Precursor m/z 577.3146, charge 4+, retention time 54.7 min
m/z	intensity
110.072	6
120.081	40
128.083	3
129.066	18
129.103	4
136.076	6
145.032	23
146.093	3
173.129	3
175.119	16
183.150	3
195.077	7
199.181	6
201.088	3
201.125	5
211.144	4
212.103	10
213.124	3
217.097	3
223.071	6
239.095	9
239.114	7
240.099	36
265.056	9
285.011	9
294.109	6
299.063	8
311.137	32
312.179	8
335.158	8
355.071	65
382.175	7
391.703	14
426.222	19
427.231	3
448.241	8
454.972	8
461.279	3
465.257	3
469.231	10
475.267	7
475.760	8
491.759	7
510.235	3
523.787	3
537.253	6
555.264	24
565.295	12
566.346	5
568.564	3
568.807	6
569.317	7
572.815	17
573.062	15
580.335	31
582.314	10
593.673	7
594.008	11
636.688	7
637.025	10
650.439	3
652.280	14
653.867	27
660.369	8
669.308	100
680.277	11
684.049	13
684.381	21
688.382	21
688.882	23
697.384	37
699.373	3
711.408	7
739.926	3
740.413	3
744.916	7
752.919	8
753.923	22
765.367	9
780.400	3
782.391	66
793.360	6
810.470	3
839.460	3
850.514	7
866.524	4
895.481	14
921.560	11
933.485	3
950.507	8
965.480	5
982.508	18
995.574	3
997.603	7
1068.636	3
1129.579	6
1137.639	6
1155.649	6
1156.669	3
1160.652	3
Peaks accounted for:
mz,ion
175.119,y1 +R
312.179,y2 +H
426.222,y3 +N
555.264,y4 +E
669.308,y5 +N
335.158,y5++
782.391,y6 +L
391.703,y6++
895.481,y7 +L
448.241,y7++
982.508,y8 +S
491.759,y8++
1129.579,y9 +F
565.295,y9++
593.673,y15+++
636.688,y16+++ +E
660.369,y17+++ +A
684.049,y18+++ +A
537.253,y4-H2O
652.280,y5-NH3
765.367,y6-NH3
965.480,y8-NH3
239.114,b2-H2O
240.099,b2-NH3
311.137,b3-NH3
382.175,b4-NH3
510.235,b5-H2O
780.400,b7-NH3
950.507,b9-NH3
475.267,b9-H2O++
475.760,b9-NH3++
523.787,b10-H2O++
1160.652,b11-NH3
580.335,b11-H2O++
653.867,b12-H2O++
697.384,b13-H2O++
753.923,b14-H2O++
810.470,b15-H2O++
572.815,prec-H2O++++
573.062,prec-NH3++++
173.129,int SL-CO
183.150,int PL-CO
201.088,int AE
201.125,int SL
211.144,int PL
461.279,int LFSL
110.072,Imm-H
120.081,Imm-F
594.008,y15+++ isotope
637.025,y16+++ isotope
684.381,y18+++ isotope
Candidate sequences:
1. QQAAELRLGPLFSLLNENHR | 0.99
Elemental formula: C101H164N32O30; Monoisotopic mass: 2305.2291 Da; Bonds covered: 13 of 19; Source protein: 26S proteasome non-ATPase regulatory subunit 5 (PSMD5, Q16401); Observed mass: 2305.229 Da; Stretches of unproven order: L6-L11

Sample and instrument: The sample material stems from Homo sapiens. Proteolysis: trypsin. MS/MS fragmentation: HCD.